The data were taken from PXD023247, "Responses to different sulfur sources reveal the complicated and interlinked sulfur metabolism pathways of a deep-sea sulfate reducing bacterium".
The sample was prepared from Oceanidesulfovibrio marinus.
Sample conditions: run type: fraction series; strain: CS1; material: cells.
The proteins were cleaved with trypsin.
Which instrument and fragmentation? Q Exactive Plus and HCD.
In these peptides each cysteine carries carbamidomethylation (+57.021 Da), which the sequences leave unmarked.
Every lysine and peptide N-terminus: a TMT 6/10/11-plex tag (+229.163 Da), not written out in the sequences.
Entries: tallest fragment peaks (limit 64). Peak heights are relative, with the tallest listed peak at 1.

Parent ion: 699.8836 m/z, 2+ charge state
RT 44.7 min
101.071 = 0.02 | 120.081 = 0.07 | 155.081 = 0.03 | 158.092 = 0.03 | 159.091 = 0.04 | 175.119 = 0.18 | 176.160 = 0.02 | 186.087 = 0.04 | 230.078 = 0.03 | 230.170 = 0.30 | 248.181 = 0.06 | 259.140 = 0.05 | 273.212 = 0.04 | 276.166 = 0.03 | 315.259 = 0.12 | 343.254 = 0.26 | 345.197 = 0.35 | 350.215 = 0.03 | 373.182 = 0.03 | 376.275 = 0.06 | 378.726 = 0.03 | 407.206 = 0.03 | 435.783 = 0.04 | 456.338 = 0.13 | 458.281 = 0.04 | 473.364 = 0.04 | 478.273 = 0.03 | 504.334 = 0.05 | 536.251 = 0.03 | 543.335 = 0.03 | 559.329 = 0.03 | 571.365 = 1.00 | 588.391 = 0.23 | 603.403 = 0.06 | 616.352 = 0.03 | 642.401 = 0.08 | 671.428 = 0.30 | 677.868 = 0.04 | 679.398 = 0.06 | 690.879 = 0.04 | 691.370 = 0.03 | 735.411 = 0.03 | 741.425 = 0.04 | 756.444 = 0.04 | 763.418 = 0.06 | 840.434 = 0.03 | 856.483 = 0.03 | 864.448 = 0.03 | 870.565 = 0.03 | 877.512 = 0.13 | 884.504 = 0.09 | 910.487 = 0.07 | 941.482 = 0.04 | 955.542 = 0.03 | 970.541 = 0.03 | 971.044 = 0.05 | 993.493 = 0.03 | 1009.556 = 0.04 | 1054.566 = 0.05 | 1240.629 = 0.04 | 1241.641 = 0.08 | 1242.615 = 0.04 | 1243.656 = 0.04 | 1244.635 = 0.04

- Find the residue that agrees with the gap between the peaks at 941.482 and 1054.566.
  The distance between the peaks is 113.084, which fits the residue mass of leucine or isoleucine (L/I), 113.084.

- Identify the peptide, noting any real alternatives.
  DLTGFFVNTR
Chance of being right: 99%

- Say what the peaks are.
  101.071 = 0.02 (?) | 120.081 = 0.07 (imm F) | 155.081 = 0.03 (?) | 158.092 = 0.03 (y1-NH3) | 159.091 = 0.04 (?) | 175.119 = 0.18 (y1) | 176.160 = 0.02 (?) | 186.087 = 0.04 (?) | 230.078 = 0.03 (?) | 230.170 = 0.30 (tag ion) | 248.181 = 0.06 (?) | 259.140 = 0.05 (y2-NH3) | 273.212 = 0.04 (?) | 276.166 = 0.03 (y2) | 315.259 = 0.12 (?) | 343.254 = 0.26 (?) | 345.197 = 0.35 (b1) | 350.215 = 0.03 (?) | 373.182 = 0.03 (y3-NH3) | 376.275 = 0.06 (?) | 378.726 = 0.03 (?) | 407.206 = 0.03 (?) | 435.783 = 0.04 (?) | 456.338 = 0.13 (?) | 458.281 = 0.04 (b2) | 473.364 = 0.04 (?) | 478.273 = 0.03 (?) | 504.334 = 0.05 (?) | 536.251 = 0.03 (?) | 543.335 = 0.03 (?) | 559.329 = 0.03 (b3) | 571.365 = 1.00 (?) | 588.391 = 0.23 (?) | 603.403 = 0.06 (?) | 616.352 = 0.03 (b4) | 642.401 = 0.08 (?) | 671.428 = 0.30 (?) | 677.868 = 0.04 (?) | 679.398 = 0.06 (?) | 690.879 = 0.04 (precursor-H2O++) | 691.370 = 0.03 (precursor-NH3++) | 735.411 = 0.03 (?) | 741.425 = 0.04 (?) | 756.444 = 0.04 (?) | 763.418 = 0.06 (b5) | 840.434 = 0.03 (y7) | 856.483 = 0.03 (?) | 864.448 = 0.03 (?) | 870.565 = 0.03 (?) | 877.512 = 0.13 (?) | 884.504 = 0.09 (?) | 910.487 = 0.07 (b6) | 941.482 = 0.04 (y8) | 955.542 = 0.03 (?) | 970.541 = 0.03 (?) | 971.044 = 0.05 (?) | 993.493 = 0.03 (?) | 1009.556 = 0.04 (b7) | 1054.566 = 0.05 (y9) | 1240.629 = 0.04 (?) | 1241.641 = 0.08 (?) | 1242.615 = 0.04 (?) | 1243.656 = 0.04 (?) | 1244.635 = 0.04 (?)
Probably co-isolated: EAIVWATNNPGIVQK/3 at m/z 700.07, with 376.275 is y1, 504.334 is y2, 543.335 is b3, 603.403 is y3, 642.401 is b4, 870.565 is y6